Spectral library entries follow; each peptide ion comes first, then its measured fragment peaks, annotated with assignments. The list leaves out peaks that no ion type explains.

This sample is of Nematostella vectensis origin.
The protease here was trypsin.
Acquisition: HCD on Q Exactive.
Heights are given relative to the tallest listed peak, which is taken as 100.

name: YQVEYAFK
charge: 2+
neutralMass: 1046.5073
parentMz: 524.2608
mz_values: [84.045, 84.081, 101.071, 102.055, 120.081, 129.102, 130.086, 136.076, 147.113, 201.123, 229.119, 235.108, 275.103, 276.171, 292.129, 294.181, 365.218, 392.183, 433.723, 463.220, 503.211, 528.283, 657.326, 756.391, 867.423, 884.450]
intensity_values: [12, 12, 7, 6, 18, 20, 5, 100, 12, 7, 5, 2, 7, 2, 18, 11, 5, 2, 3, 5, 3, 6, 5, 19, 8, 2]
annotation: ["imm. E-H2O", "imm. K-NH3", "imm. Q", "imm. E", "imm. F", "y1-H2O", "y1-NH3", "imm. Y", "y1", "internal VE-CO", "internal VE", "internal YA", "b2-NH3", "y2-H2O", "b2", "y2", "y3", "internal VEY", "y7-H2O(2+)", "internal VEYA", "b4-NH3", "y4", "y5", "y6", "y7-NH3", "y7"]
Certainty: near certain, 99%

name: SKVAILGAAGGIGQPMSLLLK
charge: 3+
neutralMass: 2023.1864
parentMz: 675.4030
mz_values: [143.118, 147.113, 171.112, 185.128, 186.088, 199.181, 216.134, 227.175, 260.196, 284.197, 297.192, 298.121, 299.172, 314.207, 315.203, 316.133, 373.283, 386.240, 401.250, 429.216, 456.271, 471.330, 486.364, 499.327, 542.302, 573.396, 612.410, 655.382, 669.425, 704.437, 740.464, 801.489, 811.505, 868.523, 907.537, 912.515, 925.546, 929.543, 969.546, 986.571, 1038.627, 1213.701, 1223.711]
intensity_values: [6, 9, 7, 4, 11, 4, 8, 4, 7, 5, 4, 4, 6, 4, 4, 5, 8, 3, 33, 9, 4, 2, 4, 11, 12, 10, 11, 9, 6, 10, 10, 100, 8, 4, 4, 9, 45, 4, 8, 43, 9, 4, 4]
annotation: ["internal VA-CO", "y1", "internal VA", "internal AI", "internal GQ", "internal IL-CO", "b2", "internal IL", "y2", "internal VAI", "b3-H2O", "internal PMS-H2O", "internal IGQ", "internal SLL", "b3", "internal PMS", "y3", "b4", "y7(2+)", "internal PMSL", "y8-H2O(2+)", "a5", "y4", "b5", "internal PMSLL", "y5", "b6", "internal PMSLLL", "b7", "y6", "b8", "y7", "b9", "b10", "b11-H2O", "y8-NH3", "b11", "y8", "y9-NH3", "y9", "b12", "y12", "b14"]
Certainty: near certain, 99%